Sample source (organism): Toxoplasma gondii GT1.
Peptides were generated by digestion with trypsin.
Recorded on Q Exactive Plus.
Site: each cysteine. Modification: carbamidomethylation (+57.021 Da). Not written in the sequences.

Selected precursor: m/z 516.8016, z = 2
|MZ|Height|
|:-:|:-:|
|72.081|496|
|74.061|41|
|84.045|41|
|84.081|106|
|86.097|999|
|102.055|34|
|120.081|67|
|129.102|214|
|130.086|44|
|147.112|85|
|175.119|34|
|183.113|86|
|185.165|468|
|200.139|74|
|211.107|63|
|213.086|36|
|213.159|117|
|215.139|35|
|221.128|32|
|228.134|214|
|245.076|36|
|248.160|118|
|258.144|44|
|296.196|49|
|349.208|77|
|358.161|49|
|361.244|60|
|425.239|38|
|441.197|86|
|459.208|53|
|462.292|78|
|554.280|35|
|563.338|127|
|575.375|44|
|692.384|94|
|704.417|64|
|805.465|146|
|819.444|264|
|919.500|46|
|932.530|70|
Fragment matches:
147.112  y1 +K
248.160  y2 +T
349.208  y3 +T
462.292  y4 +L
563.338  y5 +T
692.384  y6 +E
805.465  y7 +L
919.500  y8 +N
228.134  b2 +LN
129.102  y1-H2O
130.086  y1-NH3
211.107  b2-NH3
554.280  b5-NH3
200.139  a2
215.139  internal TL
74.061  immonium T
84.045  immonium E-H2O
84.081  immonium K-NH3
86.097  immonium L/I
102.055  immonium E
What it could be:
* LNLETLTTK, 99%
Mods: none
Theoretical neutral mass: 1031.5863 Da
Mass error: +2.3 ppm
Intensity explained: 55%
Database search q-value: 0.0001